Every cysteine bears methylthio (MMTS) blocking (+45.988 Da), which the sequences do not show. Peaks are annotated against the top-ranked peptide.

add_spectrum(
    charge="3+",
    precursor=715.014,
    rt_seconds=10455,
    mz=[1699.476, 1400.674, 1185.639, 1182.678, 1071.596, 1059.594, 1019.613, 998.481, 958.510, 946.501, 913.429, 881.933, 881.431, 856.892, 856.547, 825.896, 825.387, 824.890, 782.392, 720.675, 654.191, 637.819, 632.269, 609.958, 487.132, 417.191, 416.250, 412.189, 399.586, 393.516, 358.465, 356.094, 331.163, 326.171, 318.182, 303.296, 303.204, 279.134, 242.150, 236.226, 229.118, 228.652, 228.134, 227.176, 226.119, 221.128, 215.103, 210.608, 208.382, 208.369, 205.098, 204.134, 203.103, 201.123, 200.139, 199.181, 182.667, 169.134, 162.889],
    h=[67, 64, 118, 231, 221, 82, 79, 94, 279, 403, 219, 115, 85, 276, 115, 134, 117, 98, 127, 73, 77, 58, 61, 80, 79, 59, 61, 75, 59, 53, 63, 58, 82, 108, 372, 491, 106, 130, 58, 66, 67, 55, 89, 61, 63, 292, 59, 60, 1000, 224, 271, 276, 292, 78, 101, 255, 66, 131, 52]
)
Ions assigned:
204.134,y2
303.204,y3
946.501,y8
1059.594,y9
782.392,y13^2
856.892,y14^2
913.429,y15^2
998.481,y17^2
205.098,b2
318.182,b3
824.890,y14-CH4SO^2
881.431,y15-CH4SO^2
825.387,y14-CH4SO^2 isotope
825.896,y14-CH4SO^2 2nd isotope
881.933,y15-CH4SO^2 isotope
Possible sequences:
  FGIICM[+15.9949]EDLIHEIYTVGK: almost certain
Chemical formula: C96H151N21O28S3; Share of listed intensity explained: 32%; Bond coverage: 9 of 17; Source protein: Large ribosomal subunit protein uL30 (Rpl7, P14148); Precursor neutral mass: 2142.020 Da; Order not fixed by the main ion series: M6-L9, H11-T15, G17-K18

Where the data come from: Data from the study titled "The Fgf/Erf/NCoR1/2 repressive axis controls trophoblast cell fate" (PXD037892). Sample from Mus musculus. Sample conditions: strain: TSGFP trophoblast stem cell line; material: trophoblast stem cells; genotype: Tbl1x-3xFlag overexpression; treatment: PD0325901; dose: 3 µM; extract: anti-FLAG co-immunoprecipitation of nuclear extract, on-bead digest; method: Q Exactive HF. Protein cleavage by trypsin. Acquired with HCD fragmentation.